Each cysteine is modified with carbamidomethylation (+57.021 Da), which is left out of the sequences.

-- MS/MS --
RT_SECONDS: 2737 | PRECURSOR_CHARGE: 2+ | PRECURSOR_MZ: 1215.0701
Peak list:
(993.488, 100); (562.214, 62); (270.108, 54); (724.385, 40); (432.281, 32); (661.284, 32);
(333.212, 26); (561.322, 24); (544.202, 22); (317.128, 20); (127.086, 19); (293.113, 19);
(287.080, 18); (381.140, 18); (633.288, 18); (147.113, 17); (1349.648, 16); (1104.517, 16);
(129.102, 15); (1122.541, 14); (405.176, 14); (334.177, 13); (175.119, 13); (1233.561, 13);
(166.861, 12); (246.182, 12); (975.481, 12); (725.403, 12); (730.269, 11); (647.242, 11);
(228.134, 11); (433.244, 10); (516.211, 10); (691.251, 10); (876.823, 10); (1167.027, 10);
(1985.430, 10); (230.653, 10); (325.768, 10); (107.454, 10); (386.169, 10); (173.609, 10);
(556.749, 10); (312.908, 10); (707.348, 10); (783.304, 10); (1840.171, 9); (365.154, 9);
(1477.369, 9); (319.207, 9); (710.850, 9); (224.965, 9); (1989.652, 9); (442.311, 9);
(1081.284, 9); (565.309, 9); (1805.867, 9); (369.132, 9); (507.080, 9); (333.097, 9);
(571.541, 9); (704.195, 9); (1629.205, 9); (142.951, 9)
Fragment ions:
y1-H2O	129.102
y1	147.113
internal-GVA	228.134
y2	246.182
b2-NH3	270.108
internal-CGV	317.128
y3	333.212
internal-VAY	334.177
y4	432.281
internal-VAYV	433.244
y5	561.322
internal-PGDYE	562.214
internal-PGDYEV	661.284
y6-NH3	707.348
y6	724.385
b7-NH3	730.269
y9-H2O	975.481
y9	993.488
y10-H2O	1104.517
y10	1122.541
y11-NH3	1233.561
y12	1349.648
Matches:
1) [Carbamyl]-KDGSCGVAYVVQEPGDYEVSVK	85%
Theoretical neutral mass: 2428.1217 Da | Error: +1.6 ppm | Matched intensity: 55% | Cleavages seen: 9 of 21 | Protein match: Filamin-A (FLNA, P21333)

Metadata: The sample is from Homo sapiens. Recorded for this sample: clinical group: histologically normal; time: adult; material: CD4+ T cells; extract: SDS-PAGE gel protein fractionation; method: gel fractionation, LTQ Orbitrap Velos; fraction: 37. The digest was prepared with trypsin. The peptide ions were fragmented by HCD.